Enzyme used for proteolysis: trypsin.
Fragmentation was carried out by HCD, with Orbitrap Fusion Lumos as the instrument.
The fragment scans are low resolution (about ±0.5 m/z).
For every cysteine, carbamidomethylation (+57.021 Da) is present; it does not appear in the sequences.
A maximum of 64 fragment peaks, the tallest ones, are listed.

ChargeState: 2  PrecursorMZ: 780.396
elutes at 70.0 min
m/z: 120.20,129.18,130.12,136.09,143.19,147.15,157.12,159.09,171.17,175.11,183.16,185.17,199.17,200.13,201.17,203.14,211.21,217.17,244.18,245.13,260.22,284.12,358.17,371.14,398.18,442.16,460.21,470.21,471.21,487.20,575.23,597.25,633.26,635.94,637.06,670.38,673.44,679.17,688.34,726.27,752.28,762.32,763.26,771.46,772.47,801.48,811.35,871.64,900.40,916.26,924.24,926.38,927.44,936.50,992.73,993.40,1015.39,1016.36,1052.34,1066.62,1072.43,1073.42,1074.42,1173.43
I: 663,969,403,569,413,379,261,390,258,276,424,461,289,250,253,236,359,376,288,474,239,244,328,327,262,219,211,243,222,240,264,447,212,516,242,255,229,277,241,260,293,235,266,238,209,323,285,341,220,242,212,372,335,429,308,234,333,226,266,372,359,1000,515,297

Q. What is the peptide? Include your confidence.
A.
  SDSPTGDVLLDEALK - 0.99

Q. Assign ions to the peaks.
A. y1 = 147.15, y2 = 260.22, y4 = 460.21, y5 = 575.23, y6 = 688.34, y7 = 801.48, y8 = 900.40, y9 = 1015.39, y10 = 1072.43, y11 = 1173.43, y12²⁺ = 635.94, y13²⁺ = 679.17, b2 = 203.14, b5-H2O = 470.21, a2 = 175.11, y13-H2O²⁺ or y6-H2O = 670.38, precursor-H2O²⁺ = 771.46, y9 isotope = 1016.36

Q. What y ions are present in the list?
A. y1, y2, y4, y5, y6, y7, y8, y9, y10, y11, y12 and y13.